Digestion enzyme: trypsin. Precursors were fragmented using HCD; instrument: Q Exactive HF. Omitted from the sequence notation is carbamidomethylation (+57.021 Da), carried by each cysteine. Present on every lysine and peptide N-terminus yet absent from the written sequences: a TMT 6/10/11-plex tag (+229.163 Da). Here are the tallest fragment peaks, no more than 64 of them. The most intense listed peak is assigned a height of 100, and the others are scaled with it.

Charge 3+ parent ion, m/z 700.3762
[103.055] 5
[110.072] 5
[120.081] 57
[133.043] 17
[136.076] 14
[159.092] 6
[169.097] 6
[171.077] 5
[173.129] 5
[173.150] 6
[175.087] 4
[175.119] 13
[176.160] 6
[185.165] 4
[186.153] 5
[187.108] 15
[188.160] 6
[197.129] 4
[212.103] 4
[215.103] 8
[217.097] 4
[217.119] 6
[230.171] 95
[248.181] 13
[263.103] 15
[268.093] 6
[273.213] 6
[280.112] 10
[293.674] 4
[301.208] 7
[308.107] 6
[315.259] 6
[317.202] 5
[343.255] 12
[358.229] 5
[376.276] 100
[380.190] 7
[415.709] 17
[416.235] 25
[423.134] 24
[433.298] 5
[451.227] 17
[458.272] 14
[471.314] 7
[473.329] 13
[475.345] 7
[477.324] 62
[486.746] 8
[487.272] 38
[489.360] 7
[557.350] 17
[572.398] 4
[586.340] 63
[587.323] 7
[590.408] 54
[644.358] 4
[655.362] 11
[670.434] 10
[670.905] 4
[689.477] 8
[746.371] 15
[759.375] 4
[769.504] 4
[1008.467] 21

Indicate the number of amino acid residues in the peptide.
A total of 15 residues.

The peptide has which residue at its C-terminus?
Lysine [K].

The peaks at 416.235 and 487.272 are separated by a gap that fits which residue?
The step is 71.037; alanine (A) has residue mass 71.037 and matches it.

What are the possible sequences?
ADAVCFDVDSTVITK
Confidence: 0.99

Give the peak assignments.
y(1)	376.28
whole tag	230.17
b(4)	586.34
y(2)	477.32
F immonium	120.08
y(3)	590.41
b(3)	487.27
b(2)	416.24
internal CFD	423.13
b(7)	1008.47
C(cam) immonium	133.04
b(5)	746.37
internal FD	263.10
internal DV-28	187.11
internal CF-28	280.11
y(4)	689.48
internal DV	215.10
b(1)	301.21
internal CF	308.11
a(1)	273.21
y(3)-18	572.40

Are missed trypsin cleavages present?
No.

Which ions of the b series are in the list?
b1, b2, b3, b4, b5 and b7.